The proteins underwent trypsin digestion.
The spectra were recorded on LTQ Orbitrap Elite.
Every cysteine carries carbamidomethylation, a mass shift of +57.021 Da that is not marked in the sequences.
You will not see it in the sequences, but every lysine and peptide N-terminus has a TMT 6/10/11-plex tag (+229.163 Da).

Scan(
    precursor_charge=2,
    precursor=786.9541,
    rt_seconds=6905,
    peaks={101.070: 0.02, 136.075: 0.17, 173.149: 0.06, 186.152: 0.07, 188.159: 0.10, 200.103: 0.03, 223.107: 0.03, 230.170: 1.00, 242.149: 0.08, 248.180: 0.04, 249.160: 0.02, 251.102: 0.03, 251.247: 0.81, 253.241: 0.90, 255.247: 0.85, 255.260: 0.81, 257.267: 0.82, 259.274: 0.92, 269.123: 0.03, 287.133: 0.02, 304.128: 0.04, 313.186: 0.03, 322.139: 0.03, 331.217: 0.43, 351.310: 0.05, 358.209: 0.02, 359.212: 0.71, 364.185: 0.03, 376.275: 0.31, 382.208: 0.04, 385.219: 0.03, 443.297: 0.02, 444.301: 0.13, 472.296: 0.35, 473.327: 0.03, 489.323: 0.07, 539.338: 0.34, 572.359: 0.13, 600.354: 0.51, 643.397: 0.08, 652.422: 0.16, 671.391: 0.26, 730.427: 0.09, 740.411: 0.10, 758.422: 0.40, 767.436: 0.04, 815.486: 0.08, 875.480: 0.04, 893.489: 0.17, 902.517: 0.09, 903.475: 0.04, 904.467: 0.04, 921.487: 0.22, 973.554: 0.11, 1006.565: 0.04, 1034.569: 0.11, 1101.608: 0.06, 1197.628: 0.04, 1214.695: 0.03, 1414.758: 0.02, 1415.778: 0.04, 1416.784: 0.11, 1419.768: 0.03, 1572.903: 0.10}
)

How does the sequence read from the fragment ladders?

In neutral form, the 2+ precursor at m/z 786.9541 has a mass of 1571.894 Da.

Series: y; read from: C-terminus; start: water plus a proton (19.018):
y1 376.275: +357.257 = K(+229.16)
y2 539.338: +163.063 = Y
y3 652.422: +113.084 = L/I
y4 815.486: +163.064 = Y
y5 902.517: +87.031 = S
y6 973.554: +71.037 = A
y7 1101.608: +128.054 = Q
y8 1214.695: +113.087 = L/I
How far from the last y ion to MH+? 358.21 = E with the terminal +229.16

From a start of one proton (1.007), the b ions read from the N-terminal end:
b1 359.212: +358.205 = E with the terminal +229.16
b2 472.296: +113.084 = L/I
b3 600.354: +128.058 = Q
b4 671.391: +71.037 = A
b5 758.422: +87.031 = S
b6 921.487: +163.065 = Y
b7 1034.569: +113.082 = L/I
b8 1197.628: +163.059 = Y
From: last b ion; to: whole peptide (MH+ - H2O); difference: 357.26 = K(+229.16)

The spectrum is assigned to ELQASYIYK, calculated mass 1571.896 Da. Note that the steps do not separate L from I.

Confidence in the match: very high
Ions assigned: 101.07 is immonium Q, 136.08 is immonium Y, 230.17 is tag ion, 269.12 is QAS-H2O internal, 287.13 is QAS internal, 304.13 is ASY-H2O internal, 313.19 is LQA internal, 322.14 is ASY internal, 331.22 is a(1)+, 359.21 is b(1)+, 364.19 is SYI internal, 376.28 is y(1)+, 444.30 is a(2)+, 472.30 is b(2)+, 539.34 is y(2)+, 572.36 is a(3)+, 600.35 is b(3)+, 643.40 is a(4)+, 652.42 is y(3)+, 671.39 is b(4)+, 730.43 is a(5)+, 740.41 is b(5)-H2O+, 758.42 is b(5)+, 815.49 is y(4)+, 893.49 is a(6)+, 902.52 is y(5)+, 903.48 is b(6)-H2O+, 904.47 is b(6)-NH3+, 921.49 is b(6)+, 973.55 is y(6)+, 1034.57 is b(7)+, 1101.61 is y(7)+, 1197.63 is b(8)+, 1214.70 is y(8)+, 1572.90 is p+